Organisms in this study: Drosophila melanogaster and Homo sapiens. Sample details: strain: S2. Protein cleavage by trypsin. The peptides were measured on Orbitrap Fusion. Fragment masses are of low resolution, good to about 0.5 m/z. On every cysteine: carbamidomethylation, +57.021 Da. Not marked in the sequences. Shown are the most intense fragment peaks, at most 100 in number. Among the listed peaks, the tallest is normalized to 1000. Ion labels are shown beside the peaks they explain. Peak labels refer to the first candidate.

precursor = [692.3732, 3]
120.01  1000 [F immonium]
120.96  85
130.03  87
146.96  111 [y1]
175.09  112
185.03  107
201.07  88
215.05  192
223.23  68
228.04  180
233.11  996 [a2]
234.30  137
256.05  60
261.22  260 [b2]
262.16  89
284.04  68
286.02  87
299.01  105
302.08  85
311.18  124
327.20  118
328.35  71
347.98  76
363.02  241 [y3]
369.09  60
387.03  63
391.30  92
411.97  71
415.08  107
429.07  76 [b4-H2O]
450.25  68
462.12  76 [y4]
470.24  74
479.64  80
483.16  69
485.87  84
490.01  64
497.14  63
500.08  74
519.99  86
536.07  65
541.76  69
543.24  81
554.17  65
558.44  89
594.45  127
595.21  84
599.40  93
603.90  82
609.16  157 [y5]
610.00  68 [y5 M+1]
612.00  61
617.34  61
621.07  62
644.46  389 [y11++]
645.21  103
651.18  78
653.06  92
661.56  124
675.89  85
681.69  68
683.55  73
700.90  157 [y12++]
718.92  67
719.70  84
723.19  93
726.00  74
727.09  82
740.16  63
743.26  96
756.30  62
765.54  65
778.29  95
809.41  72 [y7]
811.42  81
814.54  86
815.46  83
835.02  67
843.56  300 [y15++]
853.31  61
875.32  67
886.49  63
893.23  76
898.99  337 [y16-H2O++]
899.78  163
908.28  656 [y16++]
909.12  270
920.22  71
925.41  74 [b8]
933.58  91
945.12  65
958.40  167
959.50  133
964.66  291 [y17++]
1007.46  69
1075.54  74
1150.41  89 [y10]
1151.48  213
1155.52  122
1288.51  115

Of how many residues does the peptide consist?
The peptide has 18 residues.

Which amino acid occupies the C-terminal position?
Residue: lysine (K).

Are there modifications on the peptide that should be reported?
The answer is no.

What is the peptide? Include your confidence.
FLEGDLIHDLLSIFVSEK (confidence 99%)

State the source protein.
Eukaryotic translation initiation factor 3 subunit M (eIF3m, Q7JVI3, Drosophila melanogaster), residues 232 to 249.